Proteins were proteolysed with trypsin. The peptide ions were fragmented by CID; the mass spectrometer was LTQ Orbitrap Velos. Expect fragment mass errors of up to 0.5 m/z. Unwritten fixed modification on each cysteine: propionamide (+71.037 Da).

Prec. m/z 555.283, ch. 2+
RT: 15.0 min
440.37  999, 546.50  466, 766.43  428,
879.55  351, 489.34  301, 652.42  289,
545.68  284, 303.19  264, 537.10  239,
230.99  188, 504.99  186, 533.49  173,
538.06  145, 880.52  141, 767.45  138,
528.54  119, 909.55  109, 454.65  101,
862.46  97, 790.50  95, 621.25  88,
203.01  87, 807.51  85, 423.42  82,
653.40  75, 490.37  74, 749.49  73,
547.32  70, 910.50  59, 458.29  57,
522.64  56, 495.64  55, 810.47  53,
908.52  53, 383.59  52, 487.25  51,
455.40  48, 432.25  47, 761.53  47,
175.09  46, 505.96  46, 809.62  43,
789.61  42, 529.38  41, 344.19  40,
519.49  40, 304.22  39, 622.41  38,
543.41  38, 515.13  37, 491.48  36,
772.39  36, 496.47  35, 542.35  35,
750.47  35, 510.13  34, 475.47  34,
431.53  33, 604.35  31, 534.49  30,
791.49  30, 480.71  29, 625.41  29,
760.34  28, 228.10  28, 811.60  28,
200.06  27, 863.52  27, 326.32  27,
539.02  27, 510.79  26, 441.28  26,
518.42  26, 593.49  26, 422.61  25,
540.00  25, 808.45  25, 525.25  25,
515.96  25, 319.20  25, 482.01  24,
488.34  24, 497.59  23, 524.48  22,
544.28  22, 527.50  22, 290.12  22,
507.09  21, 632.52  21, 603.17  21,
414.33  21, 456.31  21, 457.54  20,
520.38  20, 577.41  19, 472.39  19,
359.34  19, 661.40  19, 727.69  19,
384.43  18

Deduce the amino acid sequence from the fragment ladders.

The precursor is at m/z 555.283, its charge is 2+, and its neutral mass is 1108.551 Da.

y series read C-terminus first; origin at water plus a proton (19.018):
y1 175.09: +156.07 = R
y2 303.19: +128.10 = K/Q
y3 432.25: +129.06 = E
y4 489.34: +57.09 = G
y5 652.42: +163.08 = Y
y6 766.43: +114.01 = N
y7 879.55: +113.12 = L/I
Intact peptide (MH+) less the final y ion: 230.01 = a gap (could be D + D, or E + T, or M + V, in either order)

Take a proton (1.007) as the start and read the b series from the N-terminus:
b2 230.99: +229.98 = a gap (could be D + D, or E + T, or M + V, in either order)
b3 344.19: +113.20 = L/I
b4 458.29: +114.10 = N
b5 621.25: +162.96 = Y
b(n) 807.51: +186.26 = a gap (could be W, or A + D, or E + G, or S + V, in either order)
Difference between MH+ less water and the last b ion: 284.04 = a gap (could be F + H, or H + M(+15.99), or K/Q + R, in either order)

So far the sequence reads [229.98 Da]LNYGE(K/Q)R, with masses in place of the unread parts. Leu and Ile weigh the same, so both are written L.

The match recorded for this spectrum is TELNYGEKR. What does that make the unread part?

Gap 229.98 -> TE (230.090)
The peptide's calculated mass is 1108.551 Da.

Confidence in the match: 0.99
Fragment matches:
  175.09 y1
  203.01 a2
  230.99 b2
  303.19 y2
  326.32 b3-H2O
  344.19 b3
  414.33 y3-H2O
  432.25 y3
  440.37 y7^2+
  458.29 b4
  489.34 y4
  490.37 y4 isotope
  504.99 y8^2+
  546.50 precursor-H2O^2+
  604.35 b5-NH3
  621.25 b5
  622.41 b5 isotope
  652.42 y5
  653.40 y5 isotope
  661.40 b6-NH3
  766.43 y6
  767.45 y6 isotope
  790.50 b7-NH3
  791.49 b7-NH3 isotope
  807.51 b7
  808.45 b7 isotope
  862.46 y7-NH3
  863.52 y7-NH3 isotope
  879.55 y7
  880.52 y7 isotope